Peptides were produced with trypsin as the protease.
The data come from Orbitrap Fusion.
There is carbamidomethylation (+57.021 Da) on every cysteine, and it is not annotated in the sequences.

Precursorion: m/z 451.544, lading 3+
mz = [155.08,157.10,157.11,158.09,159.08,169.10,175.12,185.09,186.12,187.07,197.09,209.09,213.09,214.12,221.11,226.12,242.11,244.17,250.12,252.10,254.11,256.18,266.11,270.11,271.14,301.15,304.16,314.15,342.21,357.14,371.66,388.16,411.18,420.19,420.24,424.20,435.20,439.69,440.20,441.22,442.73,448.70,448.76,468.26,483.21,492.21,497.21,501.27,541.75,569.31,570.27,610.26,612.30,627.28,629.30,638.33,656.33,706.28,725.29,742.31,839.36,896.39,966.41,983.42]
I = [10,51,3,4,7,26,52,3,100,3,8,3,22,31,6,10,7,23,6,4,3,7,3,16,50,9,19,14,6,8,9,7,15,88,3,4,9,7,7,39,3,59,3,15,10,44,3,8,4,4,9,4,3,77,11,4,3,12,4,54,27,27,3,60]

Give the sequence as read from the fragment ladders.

Precursor at m/z 451.544 and 3+, hence neutral mass 1351.610 Da.

Stepping through the y ions from the C-terminus, beginning from water plus a proton (19.018):
y1 175.12: +156.10 = R
y2 304.16: +129.04 = E
y3 441.22: +137.06 = H
y4 570.27: +129.05 = E
y5 627.28: +57.01 = G
y6 742.31: +115.03 = D
y7 839.36: +97.05 = P
y8 896.39: +57.03 = G
y9 983.42: +87.03 = S
The gap from the last y ion to the whole peptide (MH+) is 369.20, which corresponds to a stretch of undetermined residues

b series, reading in from the N-terminus, initial value a proton (1.007):
b? 157.10: +156.09 = a gap that could be R, or G + V
b? 271.14: +114.04 = N

The complement of y 983.42 lies 99.06 from b 271.14: V

Combined: [156.09]NVSGPDGEHER. These steps give only the mass of each gap.

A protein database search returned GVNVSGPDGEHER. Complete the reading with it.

GV weighs 156.090, for the gap of 156.09.
Calculated mass 1351.612 Da; observed 1351.610 Da.

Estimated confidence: 99%
Peak annotations:
155.08 → int. GP
157.10 → b2+
157.11 → y1-H2O+
158.09 → y1-NH3+
159.08 → int. GE-CO
175.12 → y1+
185.09 → int. PD-CO
186.12 → int. VN-CO
187.07 → int. GE
213.09 → int. PD
214.12 → int. VN
221.11 → y3++
242.11 → int. SGP
254.11 → b3-NH3+
270.11 → int. GPD
271.14 → b3+
301.15 → int. NVS
304.16 → y2+
314.15 → y5++
357.14 → int. SGPD
371.66 → y6++
411.18 → y7-H2O++
420.19 → y7++
424.20 → y3-NH3+
439.69 → y8-H2O++
440.20 → y8-H2O++ isotope
441.22 → y3+
448.70 → y8++
483.21 → y9-H2O++
492.21 → y9++
541.75 → y10++
570.27 → y4+
610.26 → y5-NH3+
627.28 → y5+
742.31 → y6+
839.36 → y7+
896.39 → y8+
983.42 → y9+